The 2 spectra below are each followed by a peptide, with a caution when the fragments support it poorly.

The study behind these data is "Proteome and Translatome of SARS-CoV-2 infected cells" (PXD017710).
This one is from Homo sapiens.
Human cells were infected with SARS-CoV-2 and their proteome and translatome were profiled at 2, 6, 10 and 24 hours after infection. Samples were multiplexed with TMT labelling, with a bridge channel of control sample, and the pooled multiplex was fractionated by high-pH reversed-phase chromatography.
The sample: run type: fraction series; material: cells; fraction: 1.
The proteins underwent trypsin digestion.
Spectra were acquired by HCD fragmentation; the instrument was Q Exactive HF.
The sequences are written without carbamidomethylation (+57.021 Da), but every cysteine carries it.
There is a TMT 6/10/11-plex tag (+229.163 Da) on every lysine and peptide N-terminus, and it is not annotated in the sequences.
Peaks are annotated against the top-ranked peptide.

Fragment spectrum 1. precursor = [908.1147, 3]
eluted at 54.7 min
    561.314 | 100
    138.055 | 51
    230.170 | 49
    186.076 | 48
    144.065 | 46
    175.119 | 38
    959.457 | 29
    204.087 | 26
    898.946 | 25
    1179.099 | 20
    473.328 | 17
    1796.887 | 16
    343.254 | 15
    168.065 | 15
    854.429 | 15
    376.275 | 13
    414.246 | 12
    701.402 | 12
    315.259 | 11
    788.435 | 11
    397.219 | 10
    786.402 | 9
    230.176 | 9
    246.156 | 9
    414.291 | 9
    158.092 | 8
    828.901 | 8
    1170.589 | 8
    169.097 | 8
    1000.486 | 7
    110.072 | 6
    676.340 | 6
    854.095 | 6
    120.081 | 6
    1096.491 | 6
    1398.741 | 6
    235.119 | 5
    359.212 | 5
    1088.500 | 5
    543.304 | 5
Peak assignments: 175.12 is y1 +R, 246.16 is y2 +A, 414.25 is y4 +PA, 561.31 is y5 +F, 676.34 is y6 +D, 959.46 is y9 +PGE, 1088.50 is y10 +E, 828.90 is y15^2, 343.25 is b1 +L, 414.29 is b2 +A, 701.40 is b5 +GTE, 788.44 is b6 +S, 1398.74 is b11, 1796.89 is b15, 898.95 is b15^2, 158.09 is y1-NH3, 397.22 is y4-NH3, 315.26 is a1, 138.06 is HexNAc fragment oxonium, 144.07 is HexNAc fragment oxonium, 168.07 is HexNAc-2H2O oxonium, 186.08 is HexNAc-H2O oxonium, 204.09 is HexNAc oxonium, 786.40 is Y0^3, 854.10 is Y1^3, 1179.10 is Y0^2, 169.10 is int PA, 120.08 is imm F, 230.17 is intact tag, 854.43 is Y1^3 M+1
Peptide: LAGTESPVREEPGEDFPAAR + O-linked sugar of composition HexNAc1Hex1 (+365.132 Da) (site open) (0.90)

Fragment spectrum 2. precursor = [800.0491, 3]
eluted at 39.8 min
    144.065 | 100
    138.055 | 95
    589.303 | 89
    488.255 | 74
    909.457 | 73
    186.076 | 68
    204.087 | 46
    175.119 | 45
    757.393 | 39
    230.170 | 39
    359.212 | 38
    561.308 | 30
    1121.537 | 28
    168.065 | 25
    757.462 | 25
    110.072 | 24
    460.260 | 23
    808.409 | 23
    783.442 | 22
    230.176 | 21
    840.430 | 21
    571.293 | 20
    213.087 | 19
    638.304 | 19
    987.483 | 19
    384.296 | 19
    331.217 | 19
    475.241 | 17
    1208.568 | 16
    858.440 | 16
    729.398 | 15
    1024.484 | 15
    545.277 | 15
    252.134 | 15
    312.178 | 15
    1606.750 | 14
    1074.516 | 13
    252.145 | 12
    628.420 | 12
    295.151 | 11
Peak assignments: none made
Peptide: unknown